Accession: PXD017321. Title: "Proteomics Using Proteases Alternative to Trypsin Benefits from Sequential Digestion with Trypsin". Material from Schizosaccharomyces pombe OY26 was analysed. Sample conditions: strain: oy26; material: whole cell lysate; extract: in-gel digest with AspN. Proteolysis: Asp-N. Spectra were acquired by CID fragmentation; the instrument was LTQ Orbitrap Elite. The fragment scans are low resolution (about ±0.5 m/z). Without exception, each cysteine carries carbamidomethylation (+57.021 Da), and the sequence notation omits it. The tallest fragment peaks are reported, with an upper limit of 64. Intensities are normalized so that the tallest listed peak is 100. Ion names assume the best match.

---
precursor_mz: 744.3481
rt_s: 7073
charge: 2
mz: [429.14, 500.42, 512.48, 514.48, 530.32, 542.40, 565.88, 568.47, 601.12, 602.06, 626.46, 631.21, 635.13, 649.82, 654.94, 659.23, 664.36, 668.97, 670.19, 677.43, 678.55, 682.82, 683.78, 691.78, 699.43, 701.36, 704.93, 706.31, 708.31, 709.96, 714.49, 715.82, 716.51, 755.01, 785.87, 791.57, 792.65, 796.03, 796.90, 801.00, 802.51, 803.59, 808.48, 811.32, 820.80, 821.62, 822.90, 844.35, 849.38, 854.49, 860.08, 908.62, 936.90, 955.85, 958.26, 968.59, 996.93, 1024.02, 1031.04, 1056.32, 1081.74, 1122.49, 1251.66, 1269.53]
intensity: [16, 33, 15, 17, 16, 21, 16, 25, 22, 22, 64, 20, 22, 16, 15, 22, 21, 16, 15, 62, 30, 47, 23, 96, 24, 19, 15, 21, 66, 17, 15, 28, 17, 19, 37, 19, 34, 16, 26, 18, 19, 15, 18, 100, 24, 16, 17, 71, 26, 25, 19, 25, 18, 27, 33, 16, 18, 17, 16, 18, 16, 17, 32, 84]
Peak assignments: 811.32 y7 | 1269.53 b11 | 677.43 b6 | 958.26 y8 | 678.55 b6 iso1 | 568.47 y5 | 659.23 b6-H2O | 1122.49 b10 | 530.32 b5
Rank 1: DEATLFNETTFIS, probability 99%
Modifications: none
Precursor error: -0.7 ppm
Cleavages seen: 5 of 12
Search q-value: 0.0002
Protein's organism: Schizosaccharomyces pombe